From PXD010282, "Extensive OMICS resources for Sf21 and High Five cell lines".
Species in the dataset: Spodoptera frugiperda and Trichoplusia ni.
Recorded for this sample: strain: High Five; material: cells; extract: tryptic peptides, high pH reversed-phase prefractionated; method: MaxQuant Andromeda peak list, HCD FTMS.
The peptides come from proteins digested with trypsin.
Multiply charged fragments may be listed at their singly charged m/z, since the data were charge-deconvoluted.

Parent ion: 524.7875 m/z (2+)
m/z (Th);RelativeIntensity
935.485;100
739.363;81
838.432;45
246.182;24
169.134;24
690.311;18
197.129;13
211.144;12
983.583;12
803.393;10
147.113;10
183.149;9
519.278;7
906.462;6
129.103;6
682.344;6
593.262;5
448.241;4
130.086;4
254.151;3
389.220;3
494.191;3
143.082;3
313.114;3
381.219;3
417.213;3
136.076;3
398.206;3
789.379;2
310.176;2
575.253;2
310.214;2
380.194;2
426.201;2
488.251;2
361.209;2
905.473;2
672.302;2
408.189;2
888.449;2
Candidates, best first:
- IPVGYASDVK (prob. 99%)
Mods: none | Precursor error: +0.4 ppm | Matched intensity: 83% | Species: Trichoplusia ni | Residues whose order the peaks leave open: none
Labelled peaks: 129.103 y(1)-H2O, 130.086 y(1)-NH3, 136.076 imm(Y), 147.113 y(1), 169.134 internal PV-CO, 183.149 a(2), 197.129 internal PV, 211.144 b(2), 246.182 y(2), 254.151 internal PVG, 310.214 b(3), 361.209 y(3), 417.213 internal PVGY, 448.241 y(4), 488.251 internal PVGYA, 519.278 y(5), 682.344 y(6), 739.363 y(7), 803.393 b(8), 838.432 y(8), 935.485 y(9)